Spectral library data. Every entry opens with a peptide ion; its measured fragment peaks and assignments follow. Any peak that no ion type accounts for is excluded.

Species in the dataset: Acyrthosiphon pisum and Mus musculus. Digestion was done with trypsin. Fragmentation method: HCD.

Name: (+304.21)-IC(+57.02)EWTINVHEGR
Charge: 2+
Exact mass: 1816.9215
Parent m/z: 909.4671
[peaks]
{110.071, 100} immonium H
{175.119, 36} y1
{232.141, 34} y2
{305.214, 41} tag ion
{390.304, 39} a1
{418.299, 56} b1
{481.215, 14} y4-17
{498.242, 24} y4
{578.330, 15} b2
{597.310, 14} y5
{694.329, 16} y6-17
{707.371, 33} b3
{711.353, 23} y6
{824.437, 16} y7
{893.450, 19} b4
{900.956, 19} p-17^2
{925.485, 31} y8
{994.499, 25} b5
{1111.565, 52} y9
{1221.626, 27} b7
{1240.607, 22} y10
{1320.696, 18} b8
{1400.637, 84} y11
Match confidence: 99%

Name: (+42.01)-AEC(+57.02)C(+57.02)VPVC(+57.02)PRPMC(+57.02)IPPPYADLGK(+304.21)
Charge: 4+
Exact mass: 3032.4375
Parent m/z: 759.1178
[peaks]
{114.055, 20} b1
{195.113, 5} internal PP
{243.098, 21} b2
{357.159, 5} internal C(+57.02)VP
{403.128, 8} b3
{447.188, 7} internal PYAD
{451.320, 18} y1
{455.230, 6} internal PPPY
{508.341, 100} y2
{544.241, 16} internal PPYAD
{582.833, 17} y8^2
{621.426, 19} y3
{631.360, 12} y9^2
{631.861, 12} y9^2 M+1
{641.293, 25} internal PPPYAD
{736.453, 19} y4
{807.490, 12} y5
{1067.606, 10} y7
{1164.661, 6} y8
Match confidence: 99%